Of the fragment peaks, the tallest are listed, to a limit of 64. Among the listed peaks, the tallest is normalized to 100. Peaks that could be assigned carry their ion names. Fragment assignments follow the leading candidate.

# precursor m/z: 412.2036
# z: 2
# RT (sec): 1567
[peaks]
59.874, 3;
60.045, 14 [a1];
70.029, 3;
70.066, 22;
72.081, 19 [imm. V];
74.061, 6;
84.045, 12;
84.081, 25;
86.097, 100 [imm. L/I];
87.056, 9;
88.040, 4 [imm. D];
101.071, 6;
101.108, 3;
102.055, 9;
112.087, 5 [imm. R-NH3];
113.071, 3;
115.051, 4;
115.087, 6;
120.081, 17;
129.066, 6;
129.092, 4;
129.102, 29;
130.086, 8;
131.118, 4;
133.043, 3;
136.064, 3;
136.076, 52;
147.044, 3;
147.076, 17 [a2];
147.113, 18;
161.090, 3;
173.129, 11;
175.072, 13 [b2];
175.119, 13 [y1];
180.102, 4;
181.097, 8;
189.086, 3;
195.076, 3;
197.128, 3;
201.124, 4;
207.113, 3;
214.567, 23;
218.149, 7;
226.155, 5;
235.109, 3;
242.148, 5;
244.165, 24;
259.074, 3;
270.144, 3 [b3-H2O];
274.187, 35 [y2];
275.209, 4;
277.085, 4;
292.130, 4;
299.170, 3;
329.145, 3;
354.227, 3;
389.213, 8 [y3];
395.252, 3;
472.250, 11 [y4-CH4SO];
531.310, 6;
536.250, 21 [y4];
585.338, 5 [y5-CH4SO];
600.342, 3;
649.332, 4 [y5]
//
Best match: SSIM[Oxidation]DVR
How sure: 99%
Chemical formula: C32H58N10O13S | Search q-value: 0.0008 | Species: Homo sapiens | Observed mass: 822.393 Da

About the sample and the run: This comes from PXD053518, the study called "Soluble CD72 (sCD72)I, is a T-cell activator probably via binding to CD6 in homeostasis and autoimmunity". Sample origin: Homo sapiens. Conditions of this sample: material: activated CD4+ T cells; clinical group: healthy; extract: anti-V5 immunoprecipitation, in-gel tryptic digest. The peptides result from digestion with trypsin. Instrument = Q Exactive HF; fragmentation = HCD.